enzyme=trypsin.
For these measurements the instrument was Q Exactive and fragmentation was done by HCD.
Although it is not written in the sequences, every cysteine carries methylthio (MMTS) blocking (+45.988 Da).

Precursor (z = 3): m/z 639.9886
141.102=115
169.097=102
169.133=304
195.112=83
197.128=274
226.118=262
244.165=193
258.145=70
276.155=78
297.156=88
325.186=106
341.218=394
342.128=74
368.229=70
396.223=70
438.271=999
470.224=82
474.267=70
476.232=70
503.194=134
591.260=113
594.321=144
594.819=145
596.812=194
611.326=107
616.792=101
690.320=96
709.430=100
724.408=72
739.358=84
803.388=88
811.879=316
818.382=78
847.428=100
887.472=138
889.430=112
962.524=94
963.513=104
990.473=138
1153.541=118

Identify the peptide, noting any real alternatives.
VPVPEDKYTAQVDAEEK - near certain

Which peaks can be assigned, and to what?
a2 at 169.133; b2 at 197.128; y2-H2O at 258.145; y2 at 276.155; internal-PED at 342.128; internal-PEDK at 470.224; y4 at 476.232; y5 at 591.260; y6 at 690.320; y14++ at 811.879; y7 at 818.382; y8 at 889.430; y9 at 990.473; y10 at 1153.541

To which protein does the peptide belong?
ATP synthase peripheral stalk subunit d, mitochondrial (ATP5PD, O75947), residues 79 to 95.

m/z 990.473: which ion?
The peak at m/z 990.473 belongs to y9, i.e. the last 9 residues (TAQVDAEEK), charge 1+.

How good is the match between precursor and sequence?
The expected m/z is 639.9862, making the error +3.8 ppm.

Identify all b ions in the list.
b2.